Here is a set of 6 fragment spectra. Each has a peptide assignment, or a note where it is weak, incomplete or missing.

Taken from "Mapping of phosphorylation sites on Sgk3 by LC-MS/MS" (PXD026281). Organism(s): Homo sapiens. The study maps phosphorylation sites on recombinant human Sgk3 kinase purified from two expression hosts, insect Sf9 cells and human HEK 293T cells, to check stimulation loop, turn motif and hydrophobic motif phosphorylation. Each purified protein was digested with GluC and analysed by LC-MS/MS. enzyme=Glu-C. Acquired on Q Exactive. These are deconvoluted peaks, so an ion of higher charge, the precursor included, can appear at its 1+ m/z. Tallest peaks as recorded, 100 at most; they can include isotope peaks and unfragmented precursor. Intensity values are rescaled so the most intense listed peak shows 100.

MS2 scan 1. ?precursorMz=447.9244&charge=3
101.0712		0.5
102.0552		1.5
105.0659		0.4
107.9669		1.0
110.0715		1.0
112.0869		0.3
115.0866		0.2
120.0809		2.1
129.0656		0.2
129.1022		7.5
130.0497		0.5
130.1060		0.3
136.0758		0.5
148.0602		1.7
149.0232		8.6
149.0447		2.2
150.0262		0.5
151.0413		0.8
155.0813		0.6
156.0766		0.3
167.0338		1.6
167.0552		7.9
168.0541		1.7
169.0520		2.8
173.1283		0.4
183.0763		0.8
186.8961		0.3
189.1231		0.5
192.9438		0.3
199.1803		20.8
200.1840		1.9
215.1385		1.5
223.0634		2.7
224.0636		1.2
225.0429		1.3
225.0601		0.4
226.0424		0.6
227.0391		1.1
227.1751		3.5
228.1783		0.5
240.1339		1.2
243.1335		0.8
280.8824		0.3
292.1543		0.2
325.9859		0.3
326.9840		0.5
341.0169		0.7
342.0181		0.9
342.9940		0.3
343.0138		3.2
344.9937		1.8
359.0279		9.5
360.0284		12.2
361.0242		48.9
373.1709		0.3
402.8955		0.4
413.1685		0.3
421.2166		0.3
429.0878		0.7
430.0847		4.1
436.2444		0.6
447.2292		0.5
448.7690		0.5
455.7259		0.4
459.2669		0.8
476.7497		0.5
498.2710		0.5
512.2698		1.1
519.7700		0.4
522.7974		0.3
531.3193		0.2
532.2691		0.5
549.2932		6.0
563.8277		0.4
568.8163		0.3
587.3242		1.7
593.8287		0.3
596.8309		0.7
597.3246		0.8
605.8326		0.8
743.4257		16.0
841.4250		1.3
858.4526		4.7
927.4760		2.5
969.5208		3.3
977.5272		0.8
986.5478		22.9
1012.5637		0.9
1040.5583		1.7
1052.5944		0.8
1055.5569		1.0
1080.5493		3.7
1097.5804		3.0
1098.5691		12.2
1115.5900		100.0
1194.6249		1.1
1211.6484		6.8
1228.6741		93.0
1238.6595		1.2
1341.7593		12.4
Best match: LLEKDRQNRLG
ID confidence: very strong, 99%
PTMs: none
Matched peaks:
1115.59,y9
1228.67,y10
986.55,y8
199.18,a2
743.43,y6
1341.76,p
1098.57,y9-NH3
1211.65,y10-NH3
549.29,y9-H2O++
858.45,y7
227.18,b2
969.52,y8-NH3
1097.58,y9-H2O
200.18,a2 iso1
587.32,y5
102.06,imm. E
215.14,internal LE-CO
841.43,y7-NH3
605.83,y10-H2O++
243.13,internal LE
459.27,y4
101.07,imm. Q
228.18,b2 iso1
189.12,y2
112.09,imm. R-NH3
421.22,y7-NH3++
373.17,internal EKD
568.82,b9-NH3++

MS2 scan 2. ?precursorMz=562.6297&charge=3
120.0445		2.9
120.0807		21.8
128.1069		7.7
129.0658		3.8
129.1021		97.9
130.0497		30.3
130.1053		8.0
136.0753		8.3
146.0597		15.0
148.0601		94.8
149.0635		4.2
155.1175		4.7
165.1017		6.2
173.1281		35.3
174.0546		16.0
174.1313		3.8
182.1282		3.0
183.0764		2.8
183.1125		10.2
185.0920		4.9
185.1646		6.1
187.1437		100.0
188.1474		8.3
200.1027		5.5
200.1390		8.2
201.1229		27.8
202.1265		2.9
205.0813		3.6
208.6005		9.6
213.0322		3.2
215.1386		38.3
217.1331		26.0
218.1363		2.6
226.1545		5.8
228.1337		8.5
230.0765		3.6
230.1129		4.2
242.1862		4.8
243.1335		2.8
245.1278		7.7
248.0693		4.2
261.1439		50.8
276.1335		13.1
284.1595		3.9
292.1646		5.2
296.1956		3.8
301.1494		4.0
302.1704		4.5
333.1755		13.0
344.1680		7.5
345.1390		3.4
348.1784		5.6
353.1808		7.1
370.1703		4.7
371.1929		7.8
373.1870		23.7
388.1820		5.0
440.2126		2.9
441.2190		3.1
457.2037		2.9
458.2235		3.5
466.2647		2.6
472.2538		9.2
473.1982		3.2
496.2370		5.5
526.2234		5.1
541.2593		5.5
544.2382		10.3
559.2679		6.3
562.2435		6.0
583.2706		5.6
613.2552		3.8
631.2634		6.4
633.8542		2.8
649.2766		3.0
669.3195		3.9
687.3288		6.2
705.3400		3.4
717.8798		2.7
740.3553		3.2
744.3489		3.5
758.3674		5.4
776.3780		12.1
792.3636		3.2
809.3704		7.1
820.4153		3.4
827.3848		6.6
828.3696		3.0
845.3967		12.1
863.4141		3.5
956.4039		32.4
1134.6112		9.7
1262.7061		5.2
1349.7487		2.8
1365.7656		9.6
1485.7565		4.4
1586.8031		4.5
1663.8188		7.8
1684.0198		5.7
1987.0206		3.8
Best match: VTLKSFEKAKESW[Trp->Kynurenin]E
ID confidence: very weak, 35%
Next best: anything else (moderate, 65%)
Matched peaks:
148.06,y1
173.13,a2
130.05,y1-H2O
201.12,b2
120.08,imm. F
183.11,b2-H2O
1586.80,y13
1485.76,y12
149.06,y1 iso1
174.13,a2 iso1
296.20,b3-H2O
441.22,y7++
202.13,b2 iso1

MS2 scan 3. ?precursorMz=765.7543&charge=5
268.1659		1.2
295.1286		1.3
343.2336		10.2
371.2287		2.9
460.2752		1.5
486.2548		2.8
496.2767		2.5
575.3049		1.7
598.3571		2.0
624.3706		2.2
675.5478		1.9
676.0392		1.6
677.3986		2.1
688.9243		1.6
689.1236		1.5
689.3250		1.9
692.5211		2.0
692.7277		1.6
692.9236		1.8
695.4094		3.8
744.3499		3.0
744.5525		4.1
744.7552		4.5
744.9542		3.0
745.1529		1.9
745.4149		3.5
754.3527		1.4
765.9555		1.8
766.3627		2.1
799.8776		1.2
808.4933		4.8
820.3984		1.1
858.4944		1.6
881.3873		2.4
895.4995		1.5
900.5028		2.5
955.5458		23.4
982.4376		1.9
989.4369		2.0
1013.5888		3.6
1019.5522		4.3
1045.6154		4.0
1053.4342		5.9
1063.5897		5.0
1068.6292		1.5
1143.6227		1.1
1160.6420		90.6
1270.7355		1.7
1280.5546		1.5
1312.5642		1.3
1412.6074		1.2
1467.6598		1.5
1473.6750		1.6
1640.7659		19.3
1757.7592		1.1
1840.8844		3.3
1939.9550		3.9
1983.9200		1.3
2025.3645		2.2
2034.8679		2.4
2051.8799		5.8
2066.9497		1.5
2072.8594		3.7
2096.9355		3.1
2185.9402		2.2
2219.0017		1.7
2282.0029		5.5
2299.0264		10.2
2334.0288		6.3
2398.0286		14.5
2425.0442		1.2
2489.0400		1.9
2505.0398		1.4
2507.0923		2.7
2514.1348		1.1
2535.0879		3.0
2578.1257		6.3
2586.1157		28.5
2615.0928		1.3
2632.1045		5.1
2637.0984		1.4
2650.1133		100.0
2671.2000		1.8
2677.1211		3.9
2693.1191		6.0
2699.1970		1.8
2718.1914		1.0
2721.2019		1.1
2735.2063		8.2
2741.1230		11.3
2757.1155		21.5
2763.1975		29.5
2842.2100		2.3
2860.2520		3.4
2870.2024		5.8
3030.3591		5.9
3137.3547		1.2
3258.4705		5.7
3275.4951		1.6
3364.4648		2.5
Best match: GRC[Carbamidomethyl]GGRM[Oxidation]FDC[Carbamidomethyl]RDVAFTVGEGEDH[Oxidation]DIPIGIDKALE
ID confidence: very weak, 30%
Next best: anything else (moderate, 70%)
Matched peaks:
955.55,y9
2757.12,b24
2693.12,b24-CH4SO
1053.43,b9
2870.20,b25
745.41,y7
2842.21,a25
989.44,b9-CH4SO
2489.04,b22
575.30,y5
858.49,y8
460.28,y4
1068.63,y10
754.35,y33^5
3137.35,b28
2425.04,b22-CH4SO

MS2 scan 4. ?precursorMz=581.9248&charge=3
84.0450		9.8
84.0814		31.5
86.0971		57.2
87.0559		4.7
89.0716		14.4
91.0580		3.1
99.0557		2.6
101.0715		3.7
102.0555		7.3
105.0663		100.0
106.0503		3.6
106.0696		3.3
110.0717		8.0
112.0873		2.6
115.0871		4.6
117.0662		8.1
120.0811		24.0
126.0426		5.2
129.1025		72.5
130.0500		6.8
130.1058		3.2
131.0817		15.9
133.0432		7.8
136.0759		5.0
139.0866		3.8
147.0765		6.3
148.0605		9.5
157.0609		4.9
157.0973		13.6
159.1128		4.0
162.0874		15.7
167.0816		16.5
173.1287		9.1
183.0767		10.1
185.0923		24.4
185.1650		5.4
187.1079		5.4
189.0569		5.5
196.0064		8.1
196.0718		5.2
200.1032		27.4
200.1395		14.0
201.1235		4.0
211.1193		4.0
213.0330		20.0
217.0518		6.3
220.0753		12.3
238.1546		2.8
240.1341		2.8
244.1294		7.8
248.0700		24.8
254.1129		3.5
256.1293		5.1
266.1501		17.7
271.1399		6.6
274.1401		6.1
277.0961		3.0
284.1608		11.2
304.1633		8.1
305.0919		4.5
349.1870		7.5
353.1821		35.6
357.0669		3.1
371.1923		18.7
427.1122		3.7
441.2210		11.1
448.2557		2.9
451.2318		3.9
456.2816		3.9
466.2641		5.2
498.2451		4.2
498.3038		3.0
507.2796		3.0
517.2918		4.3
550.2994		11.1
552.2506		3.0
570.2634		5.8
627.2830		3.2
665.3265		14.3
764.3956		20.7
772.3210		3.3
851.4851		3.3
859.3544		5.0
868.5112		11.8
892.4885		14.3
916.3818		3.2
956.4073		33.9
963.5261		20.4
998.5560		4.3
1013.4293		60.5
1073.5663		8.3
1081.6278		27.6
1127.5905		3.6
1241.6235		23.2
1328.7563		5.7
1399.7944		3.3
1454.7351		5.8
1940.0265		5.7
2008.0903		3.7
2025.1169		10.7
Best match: [Carbamidomethyl]-SC[Carbamidomethyl]PSVSIPSSDEHRE
ID confidence: very weak, 15%
Next best: SC[Carbamidomethyl]PSVSIPSSD[Carbamidomethyl]EHRE (very weak, 10%); anything else (moderate, 75%)
Same sequence; the site is what is uncertain.
Matched peaks for the leading candidate:
86.10,imm. L/I
956.41,y8
441.22,y3
84.05,imm. E-H2O
148.06,y1
304.16,y2
117.07,a1
110.07,imm. H
133.04,imm. C(cam)
102.06,imm. E
130.05,y1-H2O
570.26,y4
859.35,y7
305.09,b2
772.32,y6
552.25,y4-H2O
277.10,a2
112.09,imm. R-NH3

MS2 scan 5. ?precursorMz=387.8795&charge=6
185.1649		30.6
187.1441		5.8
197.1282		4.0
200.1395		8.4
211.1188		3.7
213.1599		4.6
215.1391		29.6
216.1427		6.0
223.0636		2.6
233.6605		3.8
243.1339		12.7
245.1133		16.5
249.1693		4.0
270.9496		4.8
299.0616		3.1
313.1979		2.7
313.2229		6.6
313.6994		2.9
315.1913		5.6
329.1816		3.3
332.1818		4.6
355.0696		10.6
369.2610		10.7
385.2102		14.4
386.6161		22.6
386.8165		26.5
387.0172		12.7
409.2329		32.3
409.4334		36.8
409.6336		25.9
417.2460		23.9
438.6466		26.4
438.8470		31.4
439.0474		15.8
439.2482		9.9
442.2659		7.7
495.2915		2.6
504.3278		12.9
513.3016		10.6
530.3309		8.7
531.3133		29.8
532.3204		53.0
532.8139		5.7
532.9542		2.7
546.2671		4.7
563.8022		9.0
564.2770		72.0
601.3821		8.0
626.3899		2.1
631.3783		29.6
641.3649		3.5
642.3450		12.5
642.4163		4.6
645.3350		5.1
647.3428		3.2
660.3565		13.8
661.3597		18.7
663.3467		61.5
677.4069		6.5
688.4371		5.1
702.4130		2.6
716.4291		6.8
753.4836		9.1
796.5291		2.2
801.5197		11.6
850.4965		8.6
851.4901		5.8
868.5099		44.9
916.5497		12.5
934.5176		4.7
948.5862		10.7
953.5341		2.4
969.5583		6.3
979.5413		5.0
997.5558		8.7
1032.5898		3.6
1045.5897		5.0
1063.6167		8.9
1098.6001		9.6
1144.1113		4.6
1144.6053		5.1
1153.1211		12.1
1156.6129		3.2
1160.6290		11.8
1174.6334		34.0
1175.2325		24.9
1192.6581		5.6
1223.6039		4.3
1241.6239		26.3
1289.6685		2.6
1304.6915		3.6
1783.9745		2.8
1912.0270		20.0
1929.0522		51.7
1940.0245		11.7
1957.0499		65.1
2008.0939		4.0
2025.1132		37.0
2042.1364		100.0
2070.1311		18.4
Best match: ARIRQKDEEDKARFRGIFS
ID confidence: very strong, 99%
PTMs: none
Matched peaks:
2042.14,a17
1957.05,b16
663.35,y11++
1929.05,a16
868.51,b7
531.31,internal ARFR
1241.62,b10
2070.13,b17
1940.02,b16-NH3
753.48,b6
563.80,b9++
1063.62,y9-H2O
997.56,b8
850.50,b7-H2O
969.56,a8
979.54,b8-H2O
1223.60,b10-H2O
249.17,b4++
211.12,b2-NH3
313.20,b5++
532.95,b13+++
953.53,y8

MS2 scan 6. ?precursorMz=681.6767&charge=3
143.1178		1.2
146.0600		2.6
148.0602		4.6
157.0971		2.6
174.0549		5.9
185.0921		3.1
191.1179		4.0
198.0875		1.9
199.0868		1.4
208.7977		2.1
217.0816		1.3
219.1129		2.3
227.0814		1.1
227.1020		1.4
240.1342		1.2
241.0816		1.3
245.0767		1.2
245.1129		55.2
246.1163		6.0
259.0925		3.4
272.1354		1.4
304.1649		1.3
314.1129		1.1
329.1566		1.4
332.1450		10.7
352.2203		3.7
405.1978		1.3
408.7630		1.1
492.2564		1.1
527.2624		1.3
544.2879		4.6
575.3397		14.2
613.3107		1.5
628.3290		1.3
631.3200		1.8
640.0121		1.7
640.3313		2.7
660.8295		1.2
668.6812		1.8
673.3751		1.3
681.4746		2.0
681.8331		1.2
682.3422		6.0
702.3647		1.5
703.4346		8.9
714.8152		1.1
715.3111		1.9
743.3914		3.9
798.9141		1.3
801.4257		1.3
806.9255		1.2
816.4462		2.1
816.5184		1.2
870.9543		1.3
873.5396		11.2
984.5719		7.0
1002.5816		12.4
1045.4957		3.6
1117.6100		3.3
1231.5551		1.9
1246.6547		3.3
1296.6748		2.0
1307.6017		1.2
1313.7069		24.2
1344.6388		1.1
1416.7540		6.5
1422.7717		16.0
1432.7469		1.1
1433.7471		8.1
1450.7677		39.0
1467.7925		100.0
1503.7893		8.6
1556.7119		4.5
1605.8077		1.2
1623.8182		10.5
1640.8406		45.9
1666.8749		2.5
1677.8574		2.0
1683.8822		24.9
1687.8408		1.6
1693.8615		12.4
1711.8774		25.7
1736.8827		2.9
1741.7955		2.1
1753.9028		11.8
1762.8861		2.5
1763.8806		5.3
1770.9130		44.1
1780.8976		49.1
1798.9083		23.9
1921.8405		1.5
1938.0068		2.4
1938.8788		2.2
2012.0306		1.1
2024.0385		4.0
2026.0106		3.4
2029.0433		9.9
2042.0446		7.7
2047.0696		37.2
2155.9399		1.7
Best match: STFRQNPRIVNHW[Trp->Kynurenin]ASPE
ID confidence: weak, 40%
Next best: anything else (weak, 60%)
Matched peaks:
245.11,y2
1780.90,b15-H2O
1640.84,b13
1770.91,a15
1450.77,b12
1711.88,b14
1683.88,a14
1313.71,b11
1798.91,b15
1422.77,a12
1693.86,b14-H2O
332.15,y3
1623.82,b13-NH3
1433.75,b12-NH3
246.12,y2 iso1
148.06,y1
185.09,internal SP
157.10,internal SP-CO
1296.67,b11-NH3
227.10,y2-H2O
1432.75,b12-H2O
492.26,b4